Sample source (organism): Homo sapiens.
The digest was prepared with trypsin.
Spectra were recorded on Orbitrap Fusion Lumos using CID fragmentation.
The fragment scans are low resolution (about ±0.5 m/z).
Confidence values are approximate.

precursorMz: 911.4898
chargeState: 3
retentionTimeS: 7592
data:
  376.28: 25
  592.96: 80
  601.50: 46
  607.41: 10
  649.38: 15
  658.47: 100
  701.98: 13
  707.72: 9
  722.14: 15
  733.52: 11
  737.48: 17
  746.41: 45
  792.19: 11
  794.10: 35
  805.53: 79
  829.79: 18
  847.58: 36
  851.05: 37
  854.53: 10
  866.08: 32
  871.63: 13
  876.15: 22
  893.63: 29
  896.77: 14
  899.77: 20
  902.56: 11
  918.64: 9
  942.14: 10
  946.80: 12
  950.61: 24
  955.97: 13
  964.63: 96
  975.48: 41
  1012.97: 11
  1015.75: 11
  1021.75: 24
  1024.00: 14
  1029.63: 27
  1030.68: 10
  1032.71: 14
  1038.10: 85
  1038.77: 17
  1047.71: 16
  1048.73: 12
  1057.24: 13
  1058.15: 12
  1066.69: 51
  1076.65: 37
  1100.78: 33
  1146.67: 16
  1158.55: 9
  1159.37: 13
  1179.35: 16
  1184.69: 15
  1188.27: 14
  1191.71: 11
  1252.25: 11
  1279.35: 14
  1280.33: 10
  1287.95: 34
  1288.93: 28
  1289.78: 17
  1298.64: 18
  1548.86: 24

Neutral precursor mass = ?
It is 2731.448 Da, since (m/z − 1.00728) × 3 gives that value.

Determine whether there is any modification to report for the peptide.
Yes, as follows: a TMT 6/10/11-plex tag on the N-terminus and a TMT 6/10/11-plex tag on K20.

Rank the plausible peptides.
(tmt)-QTQQRPTDMSALNNLFGPQK(tmt)
Probability correct: 0.99

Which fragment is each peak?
[(376.28, "y1"), (601.50, "y3"), (658.47, "y4"), (805.53, "y5"), (918.64, "y6"), (1032.71, "y7"), (1146.67, "y8"), (1548.86, "y12"), (1188.27, "y19(2+)"), (871.63, "b5"), (1184.69, "b8"), (592.96, "b8(2+)"), (701.98, "b10(2+)"), (737.48, "b11(2+)"), (794.10, "b12(2+)"), (851.05, "b13(2+)"), (964.63, "b15(2+)"), (1038.10, "b16(2+)"), (1066.69, "b17(2+)"), (854.53, "b5-NH3"), (950.61, "b6-H2O"), (1298.64, "b9-NH3"), (1179.35, "b19(2+) or y19-H2O(2+)")]